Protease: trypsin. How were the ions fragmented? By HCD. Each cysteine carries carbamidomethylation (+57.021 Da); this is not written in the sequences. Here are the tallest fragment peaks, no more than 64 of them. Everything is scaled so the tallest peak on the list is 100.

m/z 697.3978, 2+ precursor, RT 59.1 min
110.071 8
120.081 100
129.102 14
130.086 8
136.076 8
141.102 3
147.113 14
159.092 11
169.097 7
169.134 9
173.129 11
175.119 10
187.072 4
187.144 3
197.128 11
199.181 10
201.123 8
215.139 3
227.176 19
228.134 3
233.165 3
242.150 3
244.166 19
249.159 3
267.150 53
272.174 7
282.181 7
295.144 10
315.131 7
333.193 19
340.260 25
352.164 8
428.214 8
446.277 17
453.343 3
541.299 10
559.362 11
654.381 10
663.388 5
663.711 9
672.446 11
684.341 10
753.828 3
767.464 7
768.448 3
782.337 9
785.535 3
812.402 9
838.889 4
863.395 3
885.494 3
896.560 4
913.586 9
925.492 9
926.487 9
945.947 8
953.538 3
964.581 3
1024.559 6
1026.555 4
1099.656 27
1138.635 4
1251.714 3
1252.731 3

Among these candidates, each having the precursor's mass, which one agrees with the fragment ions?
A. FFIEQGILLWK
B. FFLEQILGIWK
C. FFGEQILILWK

Select C (FFGEQILILWK). b and y ions that find a matching peak: 7 for A, 5 for B and 10 for C.

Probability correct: 99%
Ion assignments: 147.113 y1+, 333.193 y2+, 446.277 y3+, 559.362 y4+, 672.446 y5+, 785.535 y6+, 913.586 y7+, 1099.656 y9+, 295.144 b2+, 352.164 b3+, 129.102 y1-H2O+, 130.086 y1-NH3+, 896.560 y7-NH3+, 267.150 a2+, 187.072 internal GE, 199.181 internal IL-CO, 227.176 internal IL, 242.150 internal QI, 315.131 internal GEQ, 340.260 internal ILI, 428.214 internal GEQI, 453.343 internal ILIL, 120.081 imm F, 159.092 imm W